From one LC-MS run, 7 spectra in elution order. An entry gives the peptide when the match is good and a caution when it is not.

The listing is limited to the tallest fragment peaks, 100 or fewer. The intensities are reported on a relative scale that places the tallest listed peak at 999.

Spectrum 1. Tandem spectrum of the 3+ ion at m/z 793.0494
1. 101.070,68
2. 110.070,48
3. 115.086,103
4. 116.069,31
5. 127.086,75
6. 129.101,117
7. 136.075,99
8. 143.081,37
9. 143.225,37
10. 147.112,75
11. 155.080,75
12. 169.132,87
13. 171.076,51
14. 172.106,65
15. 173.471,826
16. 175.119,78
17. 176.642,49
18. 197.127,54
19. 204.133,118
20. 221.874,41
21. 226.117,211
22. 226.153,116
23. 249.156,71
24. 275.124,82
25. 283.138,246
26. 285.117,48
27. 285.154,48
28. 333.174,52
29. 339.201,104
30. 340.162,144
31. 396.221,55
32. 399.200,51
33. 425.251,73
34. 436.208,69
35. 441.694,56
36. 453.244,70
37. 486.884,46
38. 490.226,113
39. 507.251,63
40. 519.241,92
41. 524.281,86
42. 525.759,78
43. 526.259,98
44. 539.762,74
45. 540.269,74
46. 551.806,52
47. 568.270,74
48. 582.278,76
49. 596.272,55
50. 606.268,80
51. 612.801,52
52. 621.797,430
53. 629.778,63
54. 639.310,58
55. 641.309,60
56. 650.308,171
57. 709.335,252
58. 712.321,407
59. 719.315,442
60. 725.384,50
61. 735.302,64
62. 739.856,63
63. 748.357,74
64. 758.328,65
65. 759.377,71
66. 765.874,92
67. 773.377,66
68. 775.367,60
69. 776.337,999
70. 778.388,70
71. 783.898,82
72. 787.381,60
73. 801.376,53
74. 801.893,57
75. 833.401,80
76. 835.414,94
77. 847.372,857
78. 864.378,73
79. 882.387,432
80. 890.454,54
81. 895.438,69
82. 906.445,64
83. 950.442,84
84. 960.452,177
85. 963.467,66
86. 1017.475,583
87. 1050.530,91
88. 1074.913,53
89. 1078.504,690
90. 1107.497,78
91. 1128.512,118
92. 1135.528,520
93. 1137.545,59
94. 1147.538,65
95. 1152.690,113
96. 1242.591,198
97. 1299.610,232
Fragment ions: y(1)+ +K (147.112), y(2)+ +G (204.133), y(3)+ +E (333.174), y(5)+ +GE (519.241), y(6)+ +S (606.268), y(7)+ +P(ox) (719.315), y(8)+ +G (776.337), y(9)+ +A (847.372), y(10)+ +L (960.452), y(11)+ +G (1017.475), y(13)+ +PQ (1242.591), y(13)++ (621.797), y(14)+ +G (1299.610), y(14)++ (650.308), y(18)++ (833.401), b(6)+ (526.259), b(8)+ +GE (712.321), b(10)+ +P(ox)G (882.387), b(10)++ (441.694), b(11)++ +P (490.226), b(12)+ +V (1078.504), b(12)++ (539.762), b(13)+ +G (1135.528), b(13)++ (568.270), b(16)++ +PQG (709.335), b(17)++ +L (765.874), y(1)-H2O+ (129.101), y(8)-H2O+ (758.328), y(12)-NH3+ (1128.512), y(16)-NH3++ (739.856), b(7)-H2O++ (283.138), b(10)-H2O+ (864.378), b(25)-NH3++ (1107.497), internal GP-CO (127.086), internal P(ox)G-CO (143.081), internal GP (155.080), internal PV-CO (169.132), internal P(ox)G (171.076), internal PV (197.127), internal PQ (226.117), internal PK (226.153), internal GPQG (340.162), internal PQGL (396.221), internal PQGLAG (524.281), imm. Q (101.070)
Shortlist:
1) GDAGPKGEP(ox)GPVGPQGLAGP(ox)SGEEGK | 75%
2) something unlisted | 25%

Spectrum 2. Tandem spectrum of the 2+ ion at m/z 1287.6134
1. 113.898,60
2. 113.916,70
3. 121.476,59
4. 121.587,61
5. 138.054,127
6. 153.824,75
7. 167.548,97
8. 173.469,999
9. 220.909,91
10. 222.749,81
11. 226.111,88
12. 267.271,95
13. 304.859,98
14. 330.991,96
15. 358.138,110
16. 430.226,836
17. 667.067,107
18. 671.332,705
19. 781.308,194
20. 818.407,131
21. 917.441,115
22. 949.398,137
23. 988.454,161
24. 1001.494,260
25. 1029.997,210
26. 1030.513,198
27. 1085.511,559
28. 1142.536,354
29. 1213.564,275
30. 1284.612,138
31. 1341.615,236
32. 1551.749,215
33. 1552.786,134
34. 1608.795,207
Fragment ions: y(4)+ (430.226), y(7)+ +P(ox)GA (671.332), y(8)+ +F (818.407), y(10)+ +P(ox)G (988.454), y(11)+ +P (1085.511), y(12)+ +G (1142.536), y(13)+ +A (1213.564), y(14)+ +A (1284.612), y(15)+ +G (1341.615), y(17)+ +PL (1551.749), y(18)+ +G (1608.795), y(21)++ +GPA (917.441), y(23)++ +PA (1001.494), y(24)++ +G (1029.997), b(10)-NH3+ (781.308), b(12)-NH3+ (949.398)
Shortlist:
1) GADGNTGPAGPAGPLGAAGPP(ox)GFP(ox)GAP(ox)GP(ox)K | 40%
2) something unlisted | 60%

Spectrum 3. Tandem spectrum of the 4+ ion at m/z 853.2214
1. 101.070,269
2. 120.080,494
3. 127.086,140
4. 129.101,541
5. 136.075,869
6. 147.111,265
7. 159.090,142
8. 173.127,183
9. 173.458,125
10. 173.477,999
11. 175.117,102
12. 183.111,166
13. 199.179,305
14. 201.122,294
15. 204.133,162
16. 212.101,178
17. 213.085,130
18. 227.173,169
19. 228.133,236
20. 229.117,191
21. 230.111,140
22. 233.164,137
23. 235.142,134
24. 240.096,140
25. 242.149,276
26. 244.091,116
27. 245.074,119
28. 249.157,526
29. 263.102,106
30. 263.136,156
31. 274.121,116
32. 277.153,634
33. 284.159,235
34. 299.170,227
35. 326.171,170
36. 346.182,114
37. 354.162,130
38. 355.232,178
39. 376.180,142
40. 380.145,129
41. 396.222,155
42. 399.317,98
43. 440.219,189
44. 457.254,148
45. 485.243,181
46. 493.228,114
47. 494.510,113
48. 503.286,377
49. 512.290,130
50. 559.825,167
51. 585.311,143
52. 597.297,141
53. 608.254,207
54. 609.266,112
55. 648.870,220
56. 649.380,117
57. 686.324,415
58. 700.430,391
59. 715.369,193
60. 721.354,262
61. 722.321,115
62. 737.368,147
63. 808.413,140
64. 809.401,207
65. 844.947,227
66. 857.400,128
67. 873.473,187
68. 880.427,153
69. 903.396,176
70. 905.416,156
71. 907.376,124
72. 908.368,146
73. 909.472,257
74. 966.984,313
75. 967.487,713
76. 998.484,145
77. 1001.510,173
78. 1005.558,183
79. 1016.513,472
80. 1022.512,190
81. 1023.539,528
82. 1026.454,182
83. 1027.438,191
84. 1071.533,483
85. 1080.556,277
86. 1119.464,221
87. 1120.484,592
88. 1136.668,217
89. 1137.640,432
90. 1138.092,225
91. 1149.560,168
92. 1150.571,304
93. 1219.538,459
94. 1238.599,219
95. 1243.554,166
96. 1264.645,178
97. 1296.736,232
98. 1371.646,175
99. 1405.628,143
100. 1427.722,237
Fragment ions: y(1)+ +K (147.111), y(3)++ +FI (204.133), y(6)+ +PPV (700.430), y(11)+ (1296.736), y(11)++ (648.870), y(14)++ +TQY (844.947), y(15)++ +E (909.472), y(16)++ +D (966.984), y(17)++ +V (1016.513), y(18)++ +Q (1080.556), b(2)+ +LL (227.173), b(3)+ +Q (355.232), b(10)++ (512.290), b(11)+ +L (1136.668), b(27)+++ (1001.510), y(1)-H2O+ (129.101), y(18)-H2O++ (1071.533), b(10)-H2O+ (1005.558), b(10)-H2O++ (503.286), b(11)-H2O++ (559.825), a(2)+ (199.179), internal LQG (299.170), imm. Q (101.070), imm. F (120.080), imm. Y (136.075), y(16)++ isotope (967.487)
Shortlist:
1) LLQGKPEVASLLQVDETQYPFSHKPPVFIK isolated at M+1 | 90%

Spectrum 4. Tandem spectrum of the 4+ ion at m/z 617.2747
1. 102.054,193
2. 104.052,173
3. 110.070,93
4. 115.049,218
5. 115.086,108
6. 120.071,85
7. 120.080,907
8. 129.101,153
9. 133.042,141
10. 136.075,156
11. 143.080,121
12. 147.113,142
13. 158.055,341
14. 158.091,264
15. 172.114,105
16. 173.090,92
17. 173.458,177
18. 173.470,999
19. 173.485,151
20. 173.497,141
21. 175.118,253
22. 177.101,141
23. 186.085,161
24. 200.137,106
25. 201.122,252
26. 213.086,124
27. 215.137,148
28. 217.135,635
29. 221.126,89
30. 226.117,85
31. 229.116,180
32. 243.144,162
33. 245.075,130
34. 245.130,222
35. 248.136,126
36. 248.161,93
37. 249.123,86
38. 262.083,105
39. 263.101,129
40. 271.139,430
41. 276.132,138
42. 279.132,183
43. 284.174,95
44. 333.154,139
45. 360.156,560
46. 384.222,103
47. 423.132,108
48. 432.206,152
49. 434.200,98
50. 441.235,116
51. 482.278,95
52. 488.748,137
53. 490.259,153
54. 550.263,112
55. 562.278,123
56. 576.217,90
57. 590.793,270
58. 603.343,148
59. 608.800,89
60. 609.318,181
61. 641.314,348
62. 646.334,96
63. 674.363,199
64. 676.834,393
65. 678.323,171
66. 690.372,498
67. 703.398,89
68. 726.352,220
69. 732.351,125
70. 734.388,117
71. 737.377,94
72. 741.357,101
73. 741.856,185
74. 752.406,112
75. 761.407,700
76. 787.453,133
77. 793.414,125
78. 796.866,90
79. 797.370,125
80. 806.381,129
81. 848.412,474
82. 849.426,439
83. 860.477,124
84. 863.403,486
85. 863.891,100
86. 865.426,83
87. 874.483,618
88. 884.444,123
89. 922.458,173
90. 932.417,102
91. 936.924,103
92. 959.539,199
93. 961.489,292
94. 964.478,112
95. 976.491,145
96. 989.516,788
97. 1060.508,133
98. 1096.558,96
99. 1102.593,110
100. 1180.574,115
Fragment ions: y(1)+ +R (175.118), y(3)+ +H(cam)L (482.278), y(5)+ +ED (726.352), y(6)+ +H (863.403), y(6)++ (432.206), y(7)+ +I (976.491), y(7)++ (488.748), y(8)++ +F (562.278), y(9)+ +G (1180.574), y(9)++ (590.793), y(10)++ +T (641.314), y(11)++ +A (676.834), y(12)++ +E (741.357), y(15)++ +FDE (936.924), b(2)+ +NA (186.085), b(3)+ +F (333.154), b(4)+ +T (434.200), y(12)-H2O++ (732.351), y(13)-H2O++ (796.866), y(13)-NH3++ (797.370), b(5)-H2O+ (576.217), a(2)+ (158.091), internal C(cam)FD (423.132), imm. E (102.054), imm. H (110.070), imm. F (120.080), imm. C(cam) (133.042)
Shortlist:
1) NAFTC(cam)FDEEATGFIHEDH(cam)LR | 70%
2) something unlisted | 30%

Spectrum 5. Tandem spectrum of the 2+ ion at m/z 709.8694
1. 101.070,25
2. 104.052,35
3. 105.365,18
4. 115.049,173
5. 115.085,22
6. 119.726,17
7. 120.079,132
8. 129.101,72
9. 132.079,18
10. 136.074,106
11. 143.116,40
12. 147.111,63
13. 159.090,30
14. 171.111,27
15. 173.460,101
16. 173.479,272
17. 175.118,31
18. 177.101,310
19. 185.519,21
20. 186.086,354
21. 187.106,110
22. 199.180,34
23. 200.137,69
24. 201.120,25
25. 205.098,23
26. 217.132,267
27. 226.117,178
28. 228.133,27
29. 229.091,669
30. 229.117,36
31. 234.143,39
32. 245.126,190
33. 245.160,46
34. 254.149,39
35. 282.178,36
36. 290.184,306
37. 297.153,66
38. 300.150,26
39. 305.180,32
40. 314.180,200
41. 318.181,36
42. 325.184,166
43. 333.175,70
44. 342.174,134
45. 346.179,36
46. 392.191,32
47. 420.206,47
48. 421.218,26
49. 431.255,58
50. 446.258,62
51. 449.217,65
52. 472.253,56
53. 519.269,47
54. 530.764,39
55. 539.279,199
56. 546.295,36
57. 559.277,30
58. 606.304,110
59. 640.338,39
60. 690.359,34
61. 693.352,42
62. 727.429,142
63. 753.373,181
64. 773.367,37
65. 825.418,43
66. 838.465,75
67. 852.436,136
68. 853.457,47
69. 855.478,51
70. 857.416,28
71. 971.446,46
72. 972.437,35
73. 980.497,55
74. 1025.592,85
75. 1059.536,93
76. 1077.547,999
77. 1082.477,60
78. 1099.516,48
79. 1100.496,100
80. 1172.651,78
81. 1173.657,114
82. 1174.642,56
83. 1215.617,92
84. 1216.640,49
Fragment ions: y(1)+ +K (147.111), y(2)+ +S (234.143), y(3)+ +A (305.180), y(4)+ +D (420.206), y(5)+ +V (519.269), y(6)+ +S (606.304), y(7)+ +F (753.373), y(8)+ +V (852.436), y(9)+ +Q (980.497), y(10)+ +P (1077.547), y(10)++ (539.279), b(1)+ +(carb)-A (115.049), b(2)+ +N (229.091), b(3)+ +I (342.174), y(1)-H2O+ (129.101), y(10)-H2O+ (1059.536), y(10)-NH3++ (530.764), b(4)-H2O+ (421.218), a(3)+ (314.180), internal SV (187.106), internal NI-CO (200.137), internal PQ (226.117), internal NI (228.133), internal NIP (325.184), internal PQVF (472.253), imm. Q (101.070), imm. F (120.079)
Shortlist:
1) (carb)-ANIPQVFSVDASK | 85%
2) something unlisted | 15%

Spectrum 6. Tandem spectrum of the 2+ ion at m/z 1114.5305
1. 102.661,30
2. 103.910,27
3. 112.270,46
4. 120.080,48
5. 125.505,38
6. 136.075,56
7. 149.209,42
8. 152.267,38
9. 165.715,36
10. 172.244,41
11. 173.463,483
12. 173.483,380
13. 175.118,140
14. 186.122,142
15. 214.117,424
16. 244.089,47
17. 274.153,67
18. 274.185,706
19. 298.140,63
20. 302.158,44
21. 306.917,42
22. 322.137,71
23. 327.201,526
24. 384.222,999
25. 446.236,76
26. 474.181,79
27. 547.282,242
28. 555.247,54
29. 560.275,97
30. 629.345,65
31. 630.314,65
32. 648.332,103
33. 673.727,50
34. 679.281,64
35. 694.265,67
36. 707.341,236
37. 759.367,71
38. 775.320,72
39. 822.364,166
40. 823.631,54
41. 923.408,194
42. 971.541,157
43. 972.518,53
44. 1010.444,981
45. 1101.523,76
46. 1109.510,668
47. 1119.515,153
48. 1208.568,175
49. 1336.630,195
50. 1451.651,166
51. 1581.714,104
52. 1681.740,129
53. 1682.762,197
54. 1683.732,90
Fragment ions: y(1)+ +R (175.118), y(2)+ +V (274.185), y(4)+ +GD (446.236), y(5)+ +N (560.275), y(6)+ +F (707.341), y(7)+ +D (822.364), y(8)+ +T (923.408), y(9)+ +S (1010.444), y(10)+ +V (1109.510), y(11)+ +V (1208.568), y(12)+ +Q (1336.630), y(13)+ +D (1451.651), y(15)+ +TE (1681.740), b(2)+ +(carb)-GI (214.117), b(3)+ +L (327.201), b(4)+ +G (384.222), b(5)+ +Y (547.282), b(6)+ +T (648.332), b(10)+ (1119.515), b(6)-H2O+ (630.314), b(7)-H2O+ (759.367), b(10)-H2O+ (1101.523), a(2)+ (186.122), internal DQ (244.089), internal GYT (322.137), internal TEDQ (474.181), imm. F (120.080), imm. Y (136.075)
Shortlist:
1) (carb)-GILGYTEDQVVSTDFNGDVR | 90%

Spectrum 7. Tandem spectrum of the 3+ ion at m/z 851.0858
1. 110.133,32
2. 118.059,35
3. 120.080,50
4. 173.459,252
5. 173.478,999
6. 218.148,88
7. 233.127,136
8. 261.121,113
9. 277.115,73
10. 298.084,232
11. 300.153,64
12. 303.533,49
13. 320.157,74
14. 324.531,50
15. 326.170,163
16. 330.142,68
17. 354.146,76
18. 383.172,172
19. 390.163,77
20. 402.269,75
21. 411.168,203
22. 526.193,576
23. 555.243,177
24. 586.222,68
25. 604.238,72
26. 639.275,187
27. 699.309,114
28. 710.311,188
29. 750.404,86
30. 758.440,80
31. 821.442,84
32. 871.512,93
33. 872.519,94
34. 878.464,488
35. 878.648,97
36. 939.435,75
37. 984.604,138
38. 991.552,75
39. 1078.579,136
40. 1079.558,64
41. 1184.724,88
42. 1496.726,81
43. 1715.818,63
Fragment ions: y(2)+ +AK (218.148), y(4)+ +AI (402.269), y(7)+ +SNF (750.404), y(8)+ +A (821.442), y(9)+ +G (878.464), y(10)+ +I (991.552), y(11)+ +S (1078.579), y(15)+ (1496.726), b(3)+ +C(pyrocam)GP (298.084), b(4)+ +L (411.168), b(5)+ +D (526.193), b(6)+ +I (639.275), b(7)+ +A (710.311), a(4)+ (383.172), internal DIA (300.153), internal PLD (326.170), imm. F (120.080)
Shortlist:
1) C(pyrocam)GPLDIAFVVDSSESIGASNFAIAK | 70%
2) something unlisted | 30%

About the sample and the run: Organism of origin: Labeo rohita. Sample details: material: intestine tissue; treatment: vehicle (PBS injection); time: 48 hours post infection. The proteins were cleaved with trypsin. Acquisition details: instrument Orbitrap Fusion, fragmentation HCD.